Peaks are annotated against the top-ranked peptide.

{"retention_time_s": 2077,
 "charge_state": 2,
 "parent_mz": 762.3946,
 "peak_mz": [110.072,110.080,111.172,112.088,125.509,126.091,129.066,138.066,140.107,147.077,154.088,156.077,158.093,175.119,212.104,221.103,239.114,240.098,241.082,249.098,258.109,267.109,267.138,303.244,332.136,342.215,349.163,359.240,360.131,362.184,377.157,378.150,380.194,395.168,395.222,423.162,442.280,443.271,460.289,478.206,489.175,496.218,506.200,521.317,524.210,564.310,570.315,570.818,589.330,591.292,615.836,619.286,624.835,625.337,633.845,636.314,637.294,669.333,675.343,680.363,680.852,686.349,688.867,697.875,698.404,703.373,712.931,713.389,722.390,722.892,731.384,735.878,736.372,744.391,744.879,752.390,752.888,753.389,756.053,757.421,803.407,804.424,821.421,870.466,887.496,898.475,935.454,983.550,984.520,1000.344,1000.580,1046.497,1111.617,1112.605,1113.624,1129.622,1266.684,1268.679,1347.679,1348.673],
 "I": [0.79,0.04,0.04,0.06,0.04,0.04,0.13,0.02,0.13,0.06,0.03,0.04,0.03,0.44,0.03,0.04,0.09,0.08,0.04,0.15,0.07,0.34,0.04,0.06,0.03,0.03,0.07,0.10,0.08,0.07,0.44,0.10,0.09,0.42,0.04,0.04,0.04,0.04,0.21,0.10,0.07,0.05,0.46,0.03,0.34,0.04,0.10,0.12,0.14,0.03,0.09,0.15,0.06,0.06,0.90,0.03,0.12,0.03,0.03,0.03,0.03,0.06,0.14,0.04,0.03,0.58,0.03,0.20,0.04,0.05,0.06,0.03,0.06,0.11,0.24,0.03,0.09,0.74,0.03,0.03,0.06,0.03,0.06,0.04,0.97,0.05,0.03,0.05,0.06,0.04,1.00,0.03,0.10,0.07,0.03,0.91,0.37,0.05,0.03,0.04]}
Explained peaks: y1 at 175.119 | y2 at 359.240 | y3 at 460.289 | y4 at 589.330 | y5 at 703.373 | y6 at 887.496 | y7 at 1000.580 | y8 at 1129.622 | y9 at 1266.684 | y9(2+) at 633.845 | y10(2+) at 697.875 | b2 at 258.109 | b3 at 395.168 | b4 at 524.210 | b5 at 637.294 | b6 at 821.421 | b7 at 935.454 | b10(2+) at 675.343 | y1-NH3 at 158.093 | y2-NH3 at 342.215 | y3-H2O at 442.280 | y5-NH3 at 686.349 | y6-NH3 at 870.466 | y7-NH3 at 983.550 | y8-H2O at 1111.617 | y8-NH3 at 1112.605 | y9-H2O(2+) at 624.835 | y9-NH3(2+) at 625.337 | y10-H2O(2+) at 688.867 | b2-H2O at 240.098 | b2-NH3 at 241.082 | b3-H2O at 377.157 | b4-H2O at 506.200 | b5-H2O at 619.286 | b6-H2O at 803.407 | b8-H2O at 1046.497 | a4 at 496.218 | parent-H2O(2+) at 753.389 | int HE-CO at 239.114 | int HE-H2O at 249.098 | int HE at 267.109 | int HEI-H2O at 362.184 | int HEI at 380.194 | imm. H at 110.072 | imm. R-NH3 at 112.088
Ranking: {"EQHEIK[Propionyl]NETK[Propionyl]R": "90%"}
Calculated mass: 1522.7740 Da | Precursor mass error: +0.4 ppm | Explained intensity: 78% | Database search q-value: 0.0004 | Source protein: Ashwin (C2orf49, Q9BVC5) | Residues: 79-89 | Species: Homo sapiens | Precursor neutral mass: 1522.775 Da | Order not shown by the fragments: none

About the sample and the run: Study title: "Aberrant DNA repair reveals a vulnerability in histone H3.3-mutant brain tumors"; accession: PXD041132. Sample origin: Homo sapiens. The sample: strain: U2OS; material: cells (histone gel bands from total extract). For digestion, trypsin was used. Spectra from Q Exactive HF, fragmentation method HCD.